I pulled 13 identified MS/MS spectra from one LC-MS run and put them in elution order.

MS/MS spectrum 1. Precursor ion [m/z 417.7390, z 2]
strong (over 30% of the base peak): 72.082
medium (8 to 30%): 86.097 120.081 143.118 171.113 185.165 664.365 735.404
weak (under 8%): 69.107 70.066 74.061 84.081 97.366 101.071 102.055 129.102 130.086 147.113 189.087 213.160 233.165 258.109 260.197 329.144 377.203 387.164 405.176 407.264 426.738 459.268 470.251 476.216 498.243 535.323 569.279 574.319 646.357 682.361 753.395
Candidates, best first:
- VAEQFLK (0.99)
Annotated peaks: y1 147.113, y2 260.197, y3 407.264, y4 535.323, y5 664.365, y6 735.404, b2 171.113, y1-H2O 129.102, y1-NH3 130.086, y5-H2O 646.357, a2 143.118, int(EQ) 258.109, int(AEQ) 329.144, int(EQF-H2O) 387.164, int(EQF) 405.176, int(AEQF) 476.216, imm V 72.082, imm K-NH3 84.081, imm L/I 86.097, imm Q 101.071, imm E 102.055, imm F 120.081
Probable co-eluting peptide: VLTSVALAHEGR, 3+, precursor 418.24. Ions: b2 213.160, y4 498.243, y5 569.279, y6 682.361, y7 753.395

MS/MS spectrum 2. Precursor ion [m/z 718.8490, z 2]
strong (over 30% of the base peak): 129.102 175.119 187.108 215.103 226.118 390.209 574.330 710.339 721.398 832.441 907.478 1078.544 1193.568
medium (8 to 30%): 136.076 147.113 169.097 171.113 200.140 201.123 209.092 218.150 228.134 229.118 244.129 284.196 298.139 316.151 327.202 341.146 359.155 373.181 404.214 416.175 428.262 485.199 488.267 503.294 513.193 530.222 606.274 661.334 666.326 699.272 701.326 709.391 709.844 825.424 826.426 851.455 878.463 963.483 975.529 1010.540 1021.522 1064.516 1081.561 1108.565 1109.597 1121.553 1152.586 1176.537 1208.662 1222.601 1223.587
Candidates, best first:
- DKDGNWFALSQR (0.99)
Annotated peaks: y1 175.119, y3 390.209, y4 503.294, y5 574.330, y6 721.398, y7 907.478, y8 1021.522, y9 1078.544, y10 1193.568, y11^2 661.334, b2 244.129, b3 359.155, b4 416.175, b5 530.222, y3-NH3 373.181, y10-NH3 1176.537, b2-H2O 226.118, b3-H2O 341.146, b5-NH3 513.193, b6-NH3 699.272, precursor-H2O^2 709.844, precursor-NH3^2 710.339, int(LS) 201.123
Probable co-eluting peptide: DVTGTMILSDADAK, 2+, precursor 718.85. Ions: y1 147.113, b2 215.103, y2 218.150, b3 316.151, y4 404.214, y6 606.274, y8 832.441, y9 963.483, y11 1121.553, y12 1222.601

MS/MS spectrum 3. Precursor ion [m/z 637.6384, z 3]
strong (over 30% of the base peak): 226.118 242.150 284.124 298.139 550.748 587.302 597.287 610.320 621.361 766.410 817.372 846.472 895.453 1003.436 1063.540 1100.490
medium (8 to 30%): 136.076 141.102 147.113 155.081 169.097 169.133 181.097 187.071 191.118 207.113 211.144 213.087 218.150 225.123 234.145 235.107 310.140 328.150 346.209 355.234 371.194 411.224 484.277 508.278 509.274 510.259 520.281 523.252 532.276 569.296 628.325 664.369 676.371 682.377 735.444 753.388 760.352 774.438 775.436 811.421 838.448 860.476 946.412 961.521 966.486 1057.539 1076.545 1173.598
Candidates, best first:
- LQIEPTEPGEGYSFESK (0.99)
Annotated peaks: y1 147.113, y2 234.145, y4 510.259, y5 597.287, y6 760.352, y7 817.372, y8 946.412, y9 1003.436, y10 1100.490, y10^2 550.748, b2 242.150, b3 355.234, b4 484.277, b6 682.377, b7 811.421, b2-NH3 225.123, b6-H2O 664.369, int(EPG) 284.124, int(EPT-H2O) 310.140, int(EPT) 328.150, int(QIE) 371.194, imm Y 136.076

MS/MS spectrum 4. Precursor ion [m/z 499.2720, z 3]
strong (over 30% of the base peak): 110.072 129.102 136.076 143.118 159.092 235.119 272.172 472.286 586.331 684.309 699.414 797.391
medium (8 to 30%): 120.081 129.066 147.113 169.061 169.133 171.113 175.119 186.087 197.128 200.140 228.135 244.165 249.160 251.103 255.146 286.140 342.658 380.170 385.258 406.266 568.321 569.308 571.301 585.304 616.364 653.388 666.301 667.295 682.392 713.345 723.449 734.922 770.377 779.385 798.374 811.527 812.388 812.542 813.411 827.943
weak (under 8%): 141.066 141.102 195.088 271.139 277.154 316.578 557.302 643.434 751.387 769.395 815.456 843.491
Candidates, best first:
- HPYTQGLLNSLPR (0.99)
Annotated peaks: y1 175.119, y2 272.172, y3 385.258, y4 472.286, y5 586.331, y6 699.414, b2 235.119, b6 684.309, b6^2 342.658, b7 797.391, y2-NH3 255.146, y4-NH3^2 228.135, y5-H2O 568.321, y5-NH3 569.308, y6-NH3 682.392, b3-H2O 380.170, b6-H2O 666.301, b7-H2O 779.385, a7 769.395, int(GL-CO) 143.118, int(GL) 171.113, int(QG) 186.087, imm H 110.072, imm Y 136.076

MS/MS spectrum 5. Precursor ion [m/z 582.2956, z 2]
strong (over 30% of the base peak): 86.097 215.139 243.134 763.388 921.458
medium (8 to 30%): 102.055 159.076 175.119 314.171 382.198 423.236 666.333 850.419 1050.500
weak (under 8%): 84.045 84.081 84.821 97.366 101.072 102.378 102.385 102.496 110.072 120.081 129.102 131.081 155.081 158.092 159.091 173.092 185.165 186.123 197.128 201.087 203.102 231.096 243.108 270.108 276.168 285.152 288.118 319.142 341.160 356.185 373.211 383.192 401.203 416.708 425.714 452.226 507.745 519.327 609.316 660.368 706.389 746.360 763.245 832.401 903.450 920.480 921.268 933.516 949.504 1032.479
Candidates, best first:
- LEASPGWFTR (0.99)
Annotated peaks: y1 175.119, y2 276.168, y3 423.236, y4 609.316, y5 666.333, y6 763.388, y6^2 382.198, y7 850.419, y7^2 425.714, y8 921.458, y9 1050.500, b2 243.134, b3 314.171, b4 401.203, y1-NH3 158.092, y6-NH3 746.360, y7-H2O^2 416.708, y8-H2O 903.450, y8-H2O^2 452.226, b4-H2O 383.192, a2 215.139, int(AS-CO) 131.081, int(PG) 155.081, int(AS) 159.076, int(EA-CO) 173.092, int(EA) 201.087, int(EAS-H2O) 270.108, int(EAS) 288.118, int(PGW) 341.160, imm E-H2O 84.045, imm L/I 86.097, imm E 102.055, imm F 120.081, imm W 159.091

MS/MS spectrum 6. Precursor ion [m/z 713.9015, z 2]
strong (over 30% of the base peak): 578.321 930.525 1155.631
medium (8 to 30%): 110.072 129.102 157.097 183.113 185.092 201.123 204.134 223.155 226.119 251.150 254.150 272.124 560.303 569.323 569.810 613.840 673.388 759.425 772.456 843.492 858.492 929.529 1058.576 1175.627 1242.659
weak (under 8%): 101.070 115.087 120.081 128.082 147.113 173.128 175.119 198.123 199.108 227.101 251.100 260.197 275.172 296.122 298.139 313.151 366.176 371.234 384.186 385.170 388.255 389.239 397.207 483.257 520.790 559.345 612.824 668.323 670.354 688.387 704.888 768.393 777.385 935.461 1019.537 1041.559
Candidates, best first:
- LSAPQSAVLGDLAGK (0.99)
Annotated peaks: y1 147.113, y2 204.134, y3 275.172, y4 388.255, y6 560.303, y7 673.388, y8 772.456, y9 843.492, y10 930.525, y11 1058.576, y12 1155.631, y12^2 578.321, y13^2 613.840, b2 201.123, y1-H2O 129.102, y11-NH3 1041.559, y11-H2O^2 520.790, y12-NH3^2 569.810, b2-H2O 183.113, b3-H2O 254.150, a2 173.128, precursor-H2O^2 704.888, int(PQ-CO) 198.123, int(PQ) 226.119, int(PQS) 313.151, int(SAPQ) 384.186, int(PQSAV) 483.257, imm Q 101.070
Probable co-eluting peptide: SPSPEAVAEAVELK, 2+, precursor 713.87. Ions: b2 185.092, y2 260.197, b3 272.124, y3 389.239, y5 559.345, b7 668.323, y6 688.387, y7 759.425, y8 858.492, y9 929.529, y12 1242.659

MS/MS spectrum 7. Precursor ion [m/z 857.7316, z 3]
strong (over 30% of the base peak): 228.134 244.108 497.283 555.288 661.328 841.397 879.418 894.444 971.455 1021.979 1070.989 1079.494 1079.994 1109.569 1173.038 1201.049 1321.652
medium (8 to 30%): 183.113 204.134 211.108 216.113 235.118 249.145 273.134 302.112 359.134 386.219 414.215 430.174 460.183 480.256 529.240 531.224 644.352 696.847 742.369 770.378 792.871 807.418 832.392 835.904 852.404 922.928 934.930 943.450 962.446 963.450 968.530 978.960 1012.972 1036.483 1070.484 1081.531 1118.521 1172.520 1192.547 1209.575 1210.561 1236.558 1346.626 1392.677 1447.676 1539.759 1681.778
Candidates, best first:
- VAGWDTPYPHTHEWSYFPGPAR (0.99)
Annotated peaks: y5 497.283, y5^2 249.145, y6 644.352, y7 807.418, y8 894.444, y10 1209.575, y11 1346.626, y12 1447.676, y13^2 792.871, y14 1681.778, y14^2 841.397, y15^2 922.928, y16^2 971.455, y17^2 1021.979, y18^2 1079.494, y20^2 1201.049, y21^2 1236.558, b3 228.134, b4 414.215, b5 529.240, y5-NH3 480.256, y10-NH3 1192.547, y14-H2O^2 832.392, y16-H2O^2 962.446, y17-H2O^2 1012.972, y18-H2O^2 1070.484, y18-NH3^2 1070.989, a4 386.219, int(GW-CO) 216.113, int(PH) 235.118, int(GW) 244.108, int(WD) 302.112, int(GWD) 359.134, int(AGWD) 430.174, int(GWDT) 460.183, y18^2 13C 1079.994
Probable co-eluting peptide: LNWSDAQSMFAPDPNRPPTGADGK, 3+, precursor 858.07. Ions: y2 204.134, y8 742.369, y11 1109.569, y13 1321.652, y15 1539.759

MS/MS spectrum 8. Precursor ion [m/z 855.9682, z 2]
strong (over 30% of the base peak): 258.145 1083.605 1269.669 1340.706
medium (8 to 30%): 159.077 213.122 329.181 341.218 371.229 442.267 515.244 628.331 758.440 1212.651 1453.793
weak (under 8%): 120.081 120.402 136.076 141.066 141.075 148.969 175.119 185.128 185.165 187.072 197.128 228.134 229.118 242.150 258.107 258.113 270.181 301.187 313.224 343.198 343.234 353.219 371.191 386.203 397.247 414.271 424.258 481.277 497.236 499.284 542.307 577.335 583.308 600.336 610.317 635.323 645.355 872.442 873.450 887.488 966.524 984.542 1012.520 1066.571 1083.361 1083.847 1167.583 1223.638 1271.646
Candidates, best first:
- TGVIAGEPVELRIEEV (0.99)
Annotated peaks: y5 645.355, y6 758.440, y7 887.488, y9 1083.605, y9^2 542.307, y10 1212.651, y11 1269.669, y12 1340.706, y13 1453.793, b2 159.077, b3 258.145, b4 371.229, b5 442.267, b6 499.284, b7 628.331, b11 1066.571, y2-H2O 229.118, b2-H2O 141.066, b4-H2O 353.219, b5-H2O 424.258, b6-H2O 481.277, b7-H2O 610.317, a4 343.234, a5 414.271, a7 600.336, int(IA) 185.128, int(GE) 187.072, int(PV) 197.128, int(IAG) 242.150, int(AGE) 258.107, int(GVI) 270.181, int(GVIA) 341.218, int(IAGE) 371.191

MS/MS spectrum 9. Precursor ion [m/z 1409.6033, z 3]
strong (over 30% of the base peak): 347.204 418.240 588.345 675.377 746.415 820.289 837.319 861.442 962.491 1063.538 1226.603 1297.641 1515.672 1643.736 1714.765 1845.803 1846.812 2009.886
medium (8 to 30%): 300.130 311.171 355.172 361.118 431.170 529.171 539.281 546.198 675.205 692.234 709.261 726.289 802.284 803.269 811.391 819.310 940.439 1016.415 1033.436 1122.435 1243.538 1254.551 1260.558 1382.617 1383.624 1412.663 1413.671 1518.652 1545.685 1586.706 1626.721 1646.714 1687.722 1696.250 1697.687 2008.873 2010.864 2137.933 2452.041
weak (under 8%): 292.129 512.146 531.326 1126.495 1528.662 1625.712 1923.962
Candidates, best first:
- ANNMDYQPVNIDSNAEGEQQYMAGACDAYTTDASGLAATR (0.90)
Annotated peaks: y3 347.204, y4 418.240, y5 531.326, y6 588.345, y7 675.377, y8 746.415, y9 861.442, y10 962.491, y11 1063.538, y12 1226.603, y13 1297.641, y14 1412.663, y15 1515.672, y16 1586.706, y17 1643.736, y18 1714.765, y19 1845.803, y20 2008.873, b3 300.130, b4 431.170, b5 546.198, b6 709.261, b7 837.319, b9 1033.436, b11 1260.558, y17-H2O 1625.712, b5-NH3 529.171, b6-NH3 692.234, b7-H2O 819.310, b7-NH3 820.289, b9-NH3 1016.415, b11-NH3 1243.538, int(YQ) 292.129, int(PVN) 311.171, int(NMD) 361.118, int(PVNID) 539.281, y14 13C 1413.671, y17-H2O 13C 1626.721, y19 13C 1846.812, y20 13C 2009.886

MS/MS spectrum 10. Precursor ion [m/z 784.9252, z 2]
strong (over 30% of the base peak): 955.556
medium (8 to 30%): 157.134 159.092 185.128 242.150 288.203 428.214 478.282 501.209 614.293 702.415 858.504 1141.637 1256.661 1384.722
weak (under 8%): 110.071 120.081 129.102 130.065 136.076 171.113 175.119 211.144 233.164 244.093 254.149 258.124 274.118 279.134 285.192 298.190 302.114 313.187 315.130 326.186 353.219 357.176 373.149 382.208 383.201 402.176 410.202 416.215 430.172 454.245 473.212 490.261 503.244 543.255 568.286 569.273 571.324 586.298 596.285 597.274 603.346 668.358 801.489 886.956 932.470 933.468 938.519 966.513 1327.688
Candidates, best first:
- AIGADWPGVVISDIR (0.99)
Annotated peaks: y1 175.119, y2 288.203, y4 490.261, y5 603.346, y6 702.415, y7 801.489, y8 858.504, y9 955.556, y9^2 478.282, y10 1141.637, y10^2 571.324, y11 1256.661, y13 1384.722, b2 185.128, b3 242.150, b4 313.187, b5 428.214, b6 614.293, b10 966.513, b5-H2O 410.202, b6-H2O 596.285, a2 157.134, a4 285.192, a6 586.298, int(IG) 171.113, int(GAD) 244.093, int(PGV) 254.149, int(DW-CO) 274.118, int(DW) 302.114, int(PGVV) 353.219, int(IGAD) 357.176, int(ADW) 373.149, int(GADW) 430.172, imm W 159.092

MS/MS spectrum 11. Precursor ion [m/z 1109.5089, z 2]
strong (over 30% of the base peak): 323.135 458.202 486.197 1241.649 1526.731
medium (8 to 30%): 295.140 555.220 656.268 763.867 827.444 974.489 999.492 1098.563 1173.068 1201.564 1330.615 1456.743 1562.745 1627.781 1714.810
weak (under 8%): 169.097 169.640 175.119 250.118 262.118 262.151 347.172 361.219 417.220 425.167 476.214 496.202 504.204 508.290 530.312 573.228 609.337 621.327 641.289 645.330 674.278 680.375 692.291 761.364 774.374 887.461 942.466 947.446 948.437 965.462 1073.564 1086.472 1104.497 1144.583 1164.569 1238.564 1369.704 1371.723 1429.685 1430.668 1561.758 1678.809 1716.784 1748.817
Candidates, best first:
- EPGGYSTPVECVGDFATFVSR (0.90)
Annotated peaks: y1 175.119, y2 262.151, y3 361.219, y4 508.290, y5 609.337, y6 680.375, y7 827.444, y8 942.466, y9 999.492, y10 1098.563, y11 1201.564, y12 1330.615, y13 1429.685, y14 1526.731, y14^2 763.867, y15 1627.781, y16 1714.810, b5 504.204, b7 692.291, b4-H2O 323.135, b5-H2O 486.197, b6-H2O 573.228, b7-H2O 674.278, a5 476.214

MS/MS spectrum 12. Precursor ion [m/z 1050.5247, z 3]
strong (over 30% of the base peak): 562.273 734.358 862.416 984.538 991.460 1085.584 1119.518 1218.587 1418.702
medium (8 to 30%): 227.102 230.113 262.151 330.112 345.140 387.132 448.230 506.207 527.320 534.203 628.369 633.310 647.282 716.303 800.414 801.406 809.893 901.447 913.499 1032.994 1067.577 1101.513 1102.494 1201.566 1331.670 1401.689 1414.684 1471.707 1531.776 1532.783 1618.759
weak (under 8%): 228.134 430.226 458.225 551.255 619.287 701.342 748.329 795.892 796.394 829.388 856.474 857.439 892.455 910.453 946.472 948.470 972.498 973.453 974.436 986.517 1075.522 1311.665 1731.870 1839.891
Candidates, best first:
- TQDIKDVLATPECGFISIVQEQTANWSR (0.90)
Annotated peaks: y2 262.151, y3 448.230, y4 562.273, y5 633.310, y6 734.358, y7 862.416, y8 991.460, y9 1119.518, y10 1218.587, y11 1331.670, y12 1418.702, y13 1531.776, y18^2 1032.994, b2 230.113, b3 345.140, b4 458.225, b6 701.342, b7 800.414, b8 913.499, b9 984.538, b10 1085.584, b13 1414.684, b14 1471.707, b15^2 809.893, b16 1731.870, y8-H2O 973.453, y8-NH3 974.436, y9-H2O 1101.513, y9-NH3 1102.494, y9-H2O^2 551.255, y10-NH3 1201.566, b10-H2O 1067.577, a4 430.226, int(PE) 227.102, int(VQ) 228.134, int(PEC) 330.112, int(PECG) 387.132, int(PECGF) 534.203, int(PECGFI) 647.282, y13 13C 1532.783

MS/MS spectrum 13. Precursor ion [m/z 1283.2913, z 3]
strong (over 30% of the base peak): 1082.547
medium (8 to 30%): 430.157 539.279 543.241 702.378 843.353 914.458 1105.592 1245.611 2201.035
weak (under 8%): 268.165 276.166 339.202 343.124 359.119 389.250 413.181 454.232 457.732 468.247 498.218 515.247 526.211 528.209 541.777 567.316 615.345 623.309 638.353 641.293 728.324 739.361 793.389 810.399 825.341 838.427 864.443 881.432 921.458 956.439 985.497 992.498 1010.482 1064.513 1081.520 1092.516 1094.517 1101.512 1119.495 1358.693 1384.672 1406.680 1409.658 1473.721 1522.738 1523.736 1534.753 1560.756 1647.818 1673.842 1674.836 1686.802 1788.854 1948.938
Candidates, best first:
- DENALPVAAEAPDLGALPEWDLSDLYPAPDSPELTR (0.99)
Annotated peaks: y2 276.166, y3 389.250, y5 615.345, y6 702.378, y8 914.458, y8^2 457.732, y9 985.497, y10 1082.547, y10^2 541.777, y11 1245.611, y11^2 623.309, y12 1358.693, y13 1473.721, y14 1560.756, y15 1673.842, y16 1788.854, y19 2201.035, b3 359.119, b4 430.157, b5 543.241, b7 739.361, b8 810.399, b9 881.432, b10 1010.482, b11 1081.520, b14 1406.680, b17 1647.818, y19-NH3^2 1092.516, b5-NH3 526.211, a5 515.247, int(PVA) 268.165, int(PVAA) 339.202, int(PEW) 413.181, int(PDLGA) 454.232, int(PVAAE) 468.247, int(PEWD) 528.209, int(PVAAEA) 539.279, int(PDLGAL) 567.316, int(PEWDL) 641.293, int(PEWDLS) 728.324, y15 13C 1674.836

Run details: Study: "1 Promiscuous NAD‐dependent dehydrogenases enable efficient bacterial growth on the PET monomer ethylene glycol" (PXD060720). Sample source (organism): Paracoccus denitrificans SD1. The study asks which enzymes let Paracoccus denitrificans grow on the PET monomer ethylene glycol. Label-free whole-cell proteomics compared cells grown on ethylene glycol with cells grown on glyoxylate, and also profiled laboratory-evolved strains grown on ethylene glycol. The sample: material: cells. Protein cleavage by trypsin. Data were collected with HCD fragmentation on Orbitrap Exploris 480.